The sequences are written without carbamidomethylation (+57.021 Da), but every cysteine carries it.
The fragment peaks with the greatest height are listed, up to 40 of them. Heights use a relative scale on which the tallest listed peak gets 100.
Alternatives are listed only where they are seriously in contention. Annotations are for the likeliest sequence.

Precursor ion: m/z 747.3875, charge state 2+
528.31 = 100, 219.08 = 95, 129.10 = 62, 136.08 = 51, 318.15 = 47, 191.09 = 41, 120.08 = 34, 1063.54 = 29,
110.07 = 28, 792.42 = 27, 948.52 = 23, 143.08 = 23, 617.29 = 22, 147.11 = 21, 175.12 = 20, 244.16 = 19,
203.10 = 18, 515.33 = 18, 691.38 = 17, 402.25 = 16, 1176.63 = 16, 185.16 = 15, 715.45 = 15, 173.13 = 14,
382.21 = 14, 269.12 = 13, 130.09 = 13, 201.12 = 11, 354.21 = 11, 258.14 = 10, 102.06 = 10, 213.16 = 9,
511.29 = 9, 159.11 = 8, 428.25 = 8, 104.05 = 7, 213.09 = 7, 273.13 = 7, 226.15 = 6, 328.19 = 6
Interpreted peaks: 104.05 (Imm-M), 129.10 (y1-18), 130.09 (y1-17), 136.08 (Imm-Y), 147.11 (y1), 173.13 (int VT-28), 185.16 (int VI-28), 191.09 (a2), 201.12 (int VT), 213.16 (int VI), 219.08 (b2), 258.14 (int GVT), 269.12 (int PGN), 318.15 (b3), 328.19 (int VID), 382.21 (int PGNI), 511.29 (y5-17), 528.31 (y5), 691.38 (y6), 792.42 (y7), 948.52 (y9), 1063.54 (y10), 1176.63 (y11)
Candidates:
1) SMVIDGVTYPGNIK, probability 99%
Precursor mass error: +0.6 ppm | Backbone bonds with an ion: 8 of 13 | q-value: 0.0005 | Protein's organism: Bos taurus | Precursor neutral mass: 1492.760 Da | Cleavage: one end was not made by the enzyme | Residues whose order the peaks leave open: S1-M2, G6-V7, P10-I13

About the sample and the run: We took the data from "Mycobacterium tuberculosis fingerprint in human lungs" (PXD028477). The study's record names Homo sapiens and Mycobacterium tuberculosis H37Rv. Sample details: material: exhaled breath condensate; extract: total protein, trypsin digest. Proteins were proteolysed with trypsin. Source instrument: Q Exactive HF-X.